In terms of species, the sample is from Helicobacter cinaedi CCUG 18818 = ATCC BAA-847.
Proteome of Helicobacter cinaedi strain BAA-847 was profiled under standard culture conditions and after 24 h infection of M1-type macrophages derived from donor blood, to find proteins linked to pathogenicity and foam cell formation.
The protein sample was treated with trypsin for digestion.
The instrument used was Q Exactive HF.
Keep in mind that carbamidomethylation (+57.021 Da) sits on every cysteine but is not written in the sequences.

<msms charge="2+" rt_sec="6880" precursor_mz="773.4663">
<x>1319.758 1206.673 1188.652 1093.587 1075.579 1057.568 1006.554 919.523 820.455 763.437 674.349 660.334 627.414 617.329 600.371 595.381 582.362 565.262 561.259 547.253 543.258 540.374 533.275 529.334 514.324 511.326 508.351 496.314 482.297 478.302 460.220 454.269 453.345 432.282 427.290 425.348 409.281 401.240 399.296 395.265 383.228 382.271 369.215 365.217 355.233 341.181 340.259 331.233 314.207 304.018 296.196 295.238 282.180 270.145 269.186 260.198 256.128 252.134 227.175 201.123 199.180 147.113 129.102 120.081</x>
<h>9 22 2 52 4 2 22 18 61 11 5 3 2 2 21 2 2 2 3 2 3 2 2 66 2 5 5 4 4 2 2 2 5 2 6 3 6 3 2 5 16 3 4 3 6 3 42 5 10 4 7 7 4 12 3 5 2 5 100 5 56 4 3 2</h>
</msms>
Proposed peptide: LLLLSSVGYAPTALK, 0.99
PTMs: none; Precursor mass error: +0.2 ppm; Intensity explained: 85%; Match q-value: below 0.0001; From protein: DNA-directed RNA polymerase subunit alpha (rpoA, A0AAI8QGM9); Position in protein: 46-60; Organism: Helicobacter cinaedi; Observed mass: 1544.918 Da; Order not fixed by the main ion series: none
Labelled peaks:
* 129.102 = y1-H2O
* 147.113 = y1
* 199.180 = a2
* 201.123 = int(LS)
* 227.175 = b2
* 252.134 = int(APT-H2O)
* 260.198 = y2
* 270.145 = int(APT)
* 314.207 = y3-NH3
* 331.233 = y3
* 340.259 = b3
* 341.181 = int(APTA)
* 383.228 = int(PTAL)
* 401.240 = int(LLSS)
* 425.348 = a4
* 427.290 = int(LLLS)
* 432.282 = y4
* 453.345 = b4
* 511.326 = y5-H2O
* 529.334 = y5
* 540.374 = b5
* 582.362 = y6-H2O
* 600.371 = y6
* 627.414 = b6
* 763.437 = y7
* 820.455 = y8
* 919.523 = y9
* 1006.554 = y10
* 1075.579 = y11-H2O
* 1093.587 = y11
* 1188.652 = y12-H2O
* 1206.673 = y12
* 1319.758 = y13